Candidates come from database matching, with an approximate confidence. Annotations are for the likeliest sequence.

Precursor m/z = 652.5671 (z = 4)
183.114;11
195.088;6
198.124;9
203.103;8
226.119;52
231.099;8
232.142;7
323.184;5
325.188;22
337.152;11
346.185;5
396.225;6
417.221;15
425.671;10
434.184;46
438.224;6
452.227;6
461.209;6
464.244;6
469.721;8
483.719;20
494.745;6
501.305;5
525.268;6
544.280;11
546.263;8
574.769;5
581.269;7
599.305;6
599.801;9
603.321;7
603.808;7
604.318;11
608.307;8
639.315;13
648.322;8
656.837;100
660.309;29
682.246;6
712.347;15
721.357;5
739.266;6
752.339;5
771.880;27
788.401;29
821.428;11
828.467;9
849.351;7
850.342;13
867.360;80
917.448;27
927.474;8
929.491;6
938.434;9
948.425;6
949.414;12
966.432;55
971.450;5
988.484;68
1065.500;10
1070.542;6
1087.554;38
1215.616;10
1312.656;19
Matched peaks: 232.14 y2 +GR, 346.19 y3 +N, 417.22 y4 +A, 546.26 y5 +E, 660.31 y6 +N, 788.40 y7 +K, 917.45 y8 +E, 988.48 y9 +A, 494.75 y9²⁺, 1087.55 y10 +V, 544.28 y10²⁺, 1215.62 y11 +Q, 608.31 y11²⁺, 1312.66 y12 +P, 656.84 y12²⁺, 438.22 y12³⁺, 721.36 y13²⁺ +E, 771.88 y14²⁺ +T, 323.18 b3 +KGH, 452.23 b4 +E, 581.27 b5 +E, 752.34 b7 +NG, 867.36 b8 +D, 434.18 b8²⁺, 966.43 b9 +V, 483.72 b9²⁺, 1065.50 b10 +V, 971.45 y9-NH3, 599.31 y11-H2O²⁺, 599.80 y11-NH3²⁺, 648.32 y12-NH3²⁺, 712.35 y13-H2O²⁺, 849.35 b8-H2O, 850.34 b8-NH3, 425.67 b8-NH3²⁺, 948.43 b9-H2O, 574.77 b11-H2O²⁺, 938.43 a9, 195.09 int. GH, 198.12 int. PQ-CO, 203.10 int. TE-CO, 226.12 int. PQ, 231.10 int. TE, 325.19 int. PQV, 396.23 int. PQVA, 525.27 int. PQVAE
Possible identities:
1. KGHEENGDVVTEPQVAEKNEANGR - high
Mods: none; Elemental formula: C106H171N35O42; Explained intensity: 85%; Cleavages seen: 19 of 23; Taxon: Homo sapiens; Neutral mass: 2606.239 Da

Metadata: Sample from Homo sapiens. Conditions of this sample: material: cultured colon cancer cells; method: Q Exactive LC-MS/MS. Proteins were subjected to digestion with trypsin. Peptide fragmentation: HCD.